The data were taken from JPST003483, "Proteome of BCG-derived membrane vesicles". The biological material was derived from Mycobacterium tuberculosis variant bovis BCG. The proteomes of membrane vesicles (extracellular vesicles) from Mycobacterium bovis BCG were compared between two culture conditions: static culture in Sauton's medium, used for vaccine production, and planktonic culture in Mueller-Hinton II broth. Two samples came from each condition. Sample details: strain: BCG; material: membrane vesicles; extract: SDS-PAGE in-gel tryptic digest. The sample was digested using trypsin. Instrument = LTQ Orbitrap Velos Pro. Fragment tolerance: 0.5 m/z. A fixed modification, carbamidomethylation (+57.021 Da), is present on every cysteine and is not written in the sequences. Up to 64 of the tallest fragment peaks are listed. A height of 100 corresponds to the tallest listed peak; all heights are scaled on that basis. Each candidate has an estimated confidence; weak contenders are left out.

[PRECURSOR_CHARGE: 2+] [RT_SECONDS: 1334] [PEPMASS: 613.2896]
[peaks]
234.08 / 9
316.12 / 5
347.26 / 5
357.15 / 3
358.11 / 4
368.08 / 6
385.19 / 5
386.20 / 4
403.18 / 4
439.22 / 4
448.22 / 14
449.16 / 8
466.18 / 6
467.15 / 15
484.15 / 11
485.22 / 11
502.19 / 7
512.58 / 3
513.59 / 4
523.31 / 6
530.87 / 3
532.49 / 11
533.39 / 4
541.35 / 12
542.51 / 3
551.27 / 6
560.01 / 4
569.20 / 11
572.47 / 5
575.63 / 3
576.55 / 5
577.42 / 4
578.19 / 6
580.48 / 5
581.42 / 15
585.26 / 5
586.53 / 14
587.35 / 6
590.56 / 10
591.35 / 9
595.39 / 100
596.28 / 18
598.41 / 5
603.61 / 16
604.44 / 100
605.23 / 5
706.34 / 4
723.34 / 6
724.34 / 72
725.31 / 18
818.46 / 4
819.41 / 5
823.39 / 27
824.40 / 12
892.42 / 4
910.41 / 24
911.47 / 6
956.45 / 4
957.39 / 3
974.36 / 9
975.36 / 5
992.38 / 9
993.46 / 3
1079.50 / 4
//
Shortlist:
#1 GSGNSVQ[Deamidated]M[Oxidation]TLSK, 0.98
PTMs: deamidation on Q7 and oxidation on M8
Calculated monoisotopic mass: 1224.5656 Da
Precursor mass error: -0.8 ppm
Explained intensity: 66%
Backbone bonds with an ion: 9 of 11
Source protein: Lipoarabinomannan carrier protein LprG (lprG, P9WK45)
Residues: 212-223
Species: Mycobacterium tuberculosis
Neutral mass: 1224.565 Da
Fragment annotation: 234.08 = y(2), 347.26 = y(3), 448.22 = y(4), 595.39 = y(5), 724.34 = y(6), 823.39 = y(7), 910.41 = y(8), 541.35 = y(10)²⁺, 316.12 = b(4), 403.18 = b(5), 502.19 = b(6), 992.38 = b(10), 1079.50 = b(11), 578.19 = y(5)-NH3, 706.34 = y(6)-H2O, 892.42 = y(8)-H2O, 385.19 = b(5)-H2O, 484.15 = b(6)-H2O, 974.36 = b(10)-H2O, 604.44 = precursor-H2O²⁺, 596.28 = y(5)+i, 725.31 = y(6)+i, 824.40 = y(7)+i, 911.47 = y(8)+i, 993.46 = b(10)+i